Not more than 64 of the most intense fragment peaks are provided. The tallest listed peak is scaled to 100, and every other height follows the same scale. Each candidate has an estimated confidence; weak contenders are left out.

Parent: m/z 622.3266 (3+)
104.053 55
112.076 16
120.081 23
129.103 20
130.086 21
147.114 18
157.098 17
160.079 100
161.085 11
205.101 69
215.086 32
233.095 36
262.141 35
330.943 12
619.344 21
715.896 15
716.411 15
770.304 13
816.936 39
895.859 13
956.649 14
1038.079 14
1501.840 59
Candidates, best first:
  MTMANSLELRVPFLDK, 0.90
PTMs: none | Formula: C82H137N21O24S2 | Calculated mass: 1863.9587 Da | Bond coverage: 6 of 15 | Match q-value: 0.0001 | Taxon: Bacillus subtilis | Precursor neutral mass: 1863.958 Da | Residues the ladder does not order: M1-T2, N5-V11, P12-L14
Fragment ions: 104.053 (immonium M) | 120.081 (immonium F) | 129.103 (y1-18) | 130.086 (y1-17) | 147.114 (y1) | 205.101 (a2) | 215.086 (b2-18) | 233.095 (b2) | 262.141 (y2) | 619.344 (y5) | 715.896 (y12^2+) | 816.936 (y14^2+) | 1501.840 (y13)

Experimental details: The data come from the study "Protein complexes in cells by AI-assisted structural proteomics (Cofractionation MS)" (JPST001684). The sample was obtained from Bacillus subtilis subsp. subtilis str. 168. Sample conditions: strain: 168. Digestion enzyme: trypsin. Acquisition instrument: Q Exactive.